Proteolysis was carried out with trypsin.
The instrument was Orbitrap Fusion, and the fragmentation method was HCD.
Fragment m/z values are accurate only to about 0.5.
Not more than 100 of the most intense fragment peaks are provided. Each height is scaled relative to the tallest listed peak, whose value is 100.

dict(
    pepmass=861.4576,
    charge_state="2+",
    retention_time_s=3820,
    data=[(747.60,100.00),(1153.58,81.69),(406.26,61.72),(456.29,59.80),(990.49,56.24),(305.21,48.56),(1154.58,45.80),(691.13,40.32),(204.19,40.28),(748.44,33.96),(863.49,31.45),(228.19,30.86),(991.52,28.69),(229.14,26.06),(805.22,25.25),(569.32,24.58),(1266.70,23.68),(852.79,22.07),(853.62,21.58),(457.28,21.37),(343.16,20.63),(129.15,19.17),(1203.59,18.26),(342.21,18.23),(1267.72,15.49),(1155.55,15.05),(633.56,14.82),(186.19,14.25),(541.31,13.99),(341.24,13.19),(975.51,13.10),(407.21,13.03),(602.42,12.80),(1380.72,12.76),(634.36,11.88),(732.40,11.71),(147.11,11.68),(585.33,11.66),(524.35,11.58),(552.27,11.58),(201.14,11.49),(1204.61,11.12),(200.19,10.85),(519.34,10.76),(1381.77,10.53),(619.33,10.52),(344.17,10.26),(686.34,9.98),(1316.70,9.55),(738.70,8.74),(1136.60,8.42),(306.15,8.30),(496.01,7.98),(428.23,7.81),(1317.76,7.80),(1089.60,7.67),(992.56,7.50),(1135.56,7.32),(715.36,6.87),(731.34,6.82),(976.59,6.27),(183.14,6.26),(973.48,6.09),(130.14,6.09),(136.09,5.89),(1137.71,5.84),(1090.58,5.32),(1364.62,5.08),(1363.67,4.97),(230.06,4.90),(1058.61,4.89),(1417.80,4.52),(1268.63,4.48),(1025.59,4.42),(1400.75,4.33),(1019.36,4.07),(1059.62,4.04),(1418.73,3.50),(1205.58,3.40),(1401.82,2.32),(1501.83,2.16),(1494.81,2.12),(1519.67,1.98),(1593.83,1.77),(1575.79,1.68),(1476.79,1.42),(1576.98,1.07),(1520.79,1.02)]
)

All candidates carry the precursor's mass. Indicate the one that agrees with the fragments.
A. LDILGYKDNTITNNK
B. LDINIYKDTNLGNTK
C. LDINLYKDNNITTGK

Which one? C, LDINLYKDNNITTGK.

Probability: 99%
Assigned peaks: 129.15 (y1-H2O) | 136.09 (Y immonium) | 147.11 (y1) | 186.19 (y2-H2O) | 201.14 (a2) | 204.19 (y2) | 229.14 (b2) | 305.21 (y3) | 342.21 (b3) | 406.26 (y4) | 407.21 (y4 isotope) | 428.23 (a4) | 456.29 (b4) | 457.28 (b4 isotope) | 496.01 (y9^2) | 519.34 (y5) | 541.31 (a5) | 552.27 (b5-NH3) | 569.32 (b5) | 602.42 (b10^2) | 633.56 (y6 or y11^2) | 691.13 (y12^2) | 715.36 (b6-NH3) | 732.40 (b6) | 747.60 (y13^2 or y7) | 805.22 (y14^2) | 852.79 (precursor-H2O^2) | 973.48 (y9-NH3) | 975.51 (b8) | 976.59 (b8 isotope) | 990.49 (y9) | 991.52 (y9 isotope) | 1089.60 (b9) | 1090.58 (b9 isotope) | 1135.56 (y10-H2O) | 1136.60 (y10-NH3) | 1137.71 (y10-NH3 isotope) | 1153.58 (y10) | 1154.58 (y10 isotope) | 1203.59 (b10) | 1204.61 (b10 isotope) | 1266.70 (y11) | 1267.72 (y11 isotope) | 1316.70 (b11) | 1317.76 (b11 isotope) | 1363.67 (y12-NH3) | 1364.62 (y12-NH3 isotope) | 1380.72 (y12) | 1381.77 (y12 isotope) | 1400.75 (b12-NH3) | 1401.82 (b12-NH3 isotope) | 1417.80 (b12) | 1418.73 (b12 isotope) | 1476.79 (y13-NH3) | 1501.83 (b13-NH3) | 1575.79 (b14) | 1576.98 (b14 isotope)